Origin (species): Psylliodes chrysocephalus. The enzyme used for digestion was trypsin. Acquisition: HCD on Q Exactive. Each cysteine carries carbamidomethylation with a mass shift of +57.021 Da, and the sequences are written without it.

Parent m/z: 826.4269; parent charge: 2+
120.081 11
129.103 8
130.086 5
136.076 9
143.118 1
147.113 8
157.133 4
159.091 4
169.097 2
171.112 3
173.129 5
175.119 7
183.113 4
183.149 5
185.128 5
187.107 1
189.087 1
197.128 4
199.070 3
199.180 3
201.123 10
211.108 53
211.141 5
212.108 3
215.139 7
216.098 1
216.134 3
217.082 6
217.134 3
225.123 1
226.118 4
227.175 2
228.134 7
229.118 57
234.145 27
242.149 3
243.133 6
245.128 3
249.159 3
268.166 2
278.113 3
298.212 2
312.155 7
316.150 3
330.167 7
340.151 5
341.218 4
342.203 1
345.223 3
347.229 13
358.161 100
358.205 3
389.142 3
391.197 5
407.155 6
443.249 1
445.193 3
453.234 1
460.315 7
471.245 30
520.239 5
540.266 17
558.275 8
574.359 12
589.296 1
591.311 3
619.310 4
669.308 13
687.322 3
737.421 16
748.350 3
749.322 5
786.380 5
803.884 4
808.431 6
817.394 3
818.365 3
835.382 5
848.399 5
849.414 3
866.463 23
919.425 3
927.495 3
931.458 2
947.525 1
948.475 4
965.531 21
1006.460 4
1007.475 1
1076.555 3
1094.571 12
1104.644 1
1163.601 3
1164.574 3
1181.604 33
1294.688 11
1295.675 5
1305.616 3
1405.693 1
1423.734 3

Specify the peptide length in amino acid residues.
14 residues long.

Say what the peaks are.
m/z 147.11: y1+
m/z 234.15: y2+
m/z 347.23: y3+
m/z 460.32: y4+
m/z 574.36: y5+
m/z 737.42: y6+
m/z 866.46: y7+
m/z 965.53: y8+
m/z 1094.57: y9+
m/z 1181.60: y10+
m/z 591.31: y10++
m/z 1294.69: y11+
m/z 1423.73: y12+
m/z 229.12: b2+
m/z 358.16: b3+
m/z 471.25: b4+
m/z 558.28: b5+
m/z 687.32: b6+
m/z 786.38: b7+
m/z 1305.62: b11+
m/z 129.10: y1-H2O+
m/z 130.09: y1-NH3+
m/z 216.13: y2-H2O+
m/z 947.53: y8-H2O+
m/z 1076.56: y9-H2O+
m/z 1163.60: y10-H2O+
m/z 1164.57: y10-NH3+
m/z 211.11: b2-H2O+
m/z 340.15: b3-H2O+
m/z 453.23: b4-H2O+
m/z 540.27: b5-H2O+
m/z 669.31: b6-H2O+
m/z 201.12: a2+
m/z 330.17: a3+
m/z 443.25: a4+
m/z 189.09: internal-SE-CO
m/z 199.07: internal-SE-H2O
m/z 199.18: internal-LI-CO
m/z 215.14: internal-EL-CO
m/z 217.08: internal-SE
m/z 225.12: internal-EL-H2O
m/z 227.18: internal-LI
m/z 228.13: internal-NL
m/z 243.13: internal-EL
m/z 278.11: internal-YN
m/z 316.15: internal-SEV
m/z 341.22: internal-NLI
m/z 342.20: internal-VEL
m/z 391.20: internal-YNL
m/z 407.16: internal-EYN
m/z 445.19: internal-SEVE
m/z 520.24: internal-EYNL
m/z 136.08: imm Y
m/z 212.11: b2-H2O+ iso1

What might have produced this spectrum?
1. [+42.0106]-SVELSEVEYNLISK	99%

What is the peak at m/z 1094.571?
Peak m/z 1094.571 -> y9+: the last 9 residues (EVEYNLISK), charge 1+.

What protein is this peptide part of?
CHK kinase-like domain-containing protein (PSYICH_LOCUS3043, A0A9P0G4P8), residues 2 to 15.